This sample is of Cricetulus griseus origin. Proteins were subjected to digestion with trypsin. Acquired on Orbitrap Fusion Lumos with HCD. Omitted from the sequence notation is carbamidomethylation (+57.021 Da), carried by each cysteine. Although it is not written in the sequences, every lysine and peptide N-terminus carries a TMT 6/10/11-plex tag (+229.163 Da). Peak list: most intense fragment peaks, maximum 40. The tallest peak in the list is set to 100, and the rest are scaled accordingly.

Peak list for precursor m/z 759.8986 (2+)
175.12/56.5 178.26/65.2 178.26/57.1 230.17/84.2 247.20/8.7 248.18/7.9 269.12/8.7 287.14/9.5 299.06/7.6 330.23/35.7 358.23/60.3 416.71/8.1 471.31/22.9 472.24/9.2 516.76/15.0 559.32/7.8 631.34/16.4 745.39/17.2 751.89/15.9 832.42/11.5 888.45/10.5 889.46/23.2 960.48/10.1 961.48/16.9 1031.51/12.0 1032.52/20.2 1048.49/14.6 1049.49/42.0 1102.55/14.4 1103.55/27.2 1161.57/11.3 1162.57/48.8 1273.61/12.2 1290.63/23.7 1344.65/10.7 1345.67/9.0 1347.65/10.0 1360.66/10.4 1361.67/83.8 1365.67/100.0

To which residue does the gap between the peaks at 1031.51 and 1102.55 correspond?
Observed difference: 71.04. Matching residue: alanine (A). Residue mass: 71.04.

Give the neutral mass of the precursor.
Mass (neutral) 1517.783 Da, computed as (m/z − 1.00728) × 2.

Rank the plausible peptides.
1. QLCGGSQAAIER [0.99]

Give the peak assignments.
230.17 = cleaved tag | 358.23 = b1 | 175.12 = y1 | 330.23 = a1 | 471.31 = b2 | 745.39 = b5 | 631.34 = b3 | 1048.49 = y10 | 1102.55 = b9 | 1031.51 = b8 | 832.42 = b6 | 1161.57 = y11 | 888.45 = y9 | 960.48 = b7 | 287.14 = y2-17 | 559.32 = y5

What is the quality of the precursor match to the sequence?
The theoretical m/z is 759.8984, which gives an error of +0.2 ppm.

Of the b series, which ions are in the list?
b1, b2, b3, b5, b6, b7, b8 and b9.